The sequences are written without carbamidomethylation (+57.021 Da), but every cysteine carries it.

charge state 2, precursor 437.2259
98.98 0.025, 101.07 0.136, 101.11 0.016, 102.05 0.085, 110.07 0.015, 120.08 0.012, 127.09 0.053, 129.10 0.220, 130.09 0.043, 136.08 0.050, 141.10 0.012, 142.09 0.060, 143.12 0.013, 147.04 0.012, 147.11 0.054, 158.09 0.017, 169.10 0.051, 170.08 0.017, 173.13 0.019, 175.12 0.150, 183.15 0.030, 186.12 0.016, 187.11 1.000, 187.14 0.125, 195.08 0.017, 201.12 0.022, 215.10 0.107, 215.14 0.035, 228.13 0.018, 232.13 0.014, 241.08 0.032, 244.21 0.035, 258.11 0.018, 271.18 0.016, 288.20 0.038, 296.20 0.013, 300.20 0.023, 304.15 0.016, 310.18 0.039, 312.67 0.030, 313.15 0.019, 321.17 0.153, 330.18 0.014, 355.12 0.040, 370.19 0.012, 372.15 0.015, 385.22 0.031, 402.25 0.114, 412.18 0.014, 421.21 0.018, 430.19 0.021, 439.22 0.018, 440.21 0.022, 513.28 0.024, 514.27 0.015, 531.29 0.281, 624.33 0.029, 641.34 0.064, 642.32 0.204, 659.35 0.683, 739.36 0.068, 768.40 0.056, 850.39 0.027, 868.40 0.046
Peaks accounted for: imm Q 101.07 | imm E 102.05 | y1-NH3 158.09 | y1 175.12 | a2 187.11 | b2 215.10 | int(VQ) 228.13 | int(QE) 258.11 | y2-NH3 271.18 | y2 288.20 | y5-H2O++ 321.17 | y5++ 330.18 | int(QEN) 372.15 | y3-NH3 385.22 | y3 402.25 | y4-H2O 513.28 | y4-NH3 514.27 | y4 531.29 | y5-H2O 641.34 | y5-NH3 642.32 | y5 659.35
Peptide call: DVQENIR
Confidence in the match: 0.99
Mods: none
Chemical formula: C35H60N12O14
Precursor error: +2.3 ppm
Share of listed intensity explained: 68%
Bonds covered: 5 of 6
Protein match: Protein transport protein SEC23 (EHI_008730, A0A8U0WPW4)
Protein positions: 103-109
Order not fixed by the main ion series: D1-V2
Looks chimeric with: KVTLEDGKEYK, charge 3, m/z 437.24; its peaks: y1 147.11 | y2 310.18 | y3 439.22 | y5 624.33 | y6 739.36 | y7 868.40

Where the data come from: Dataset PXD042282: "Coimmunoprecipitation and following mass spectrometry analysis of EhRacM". This sample is of Entamoeba histolytica HM-1:IMSS origin. Sample details: strain: HM-1:IMSS; material: trophozoites; genotype: empty vector (pEhEx-HA mock); treatment: DSP crosslinking; medium: BIS medium; extract: anti-HA co-immunoprecipitation eluate. Enzyme used for proteolysis: trypsin. Instrument used: Orbitrap Fusion Lumos.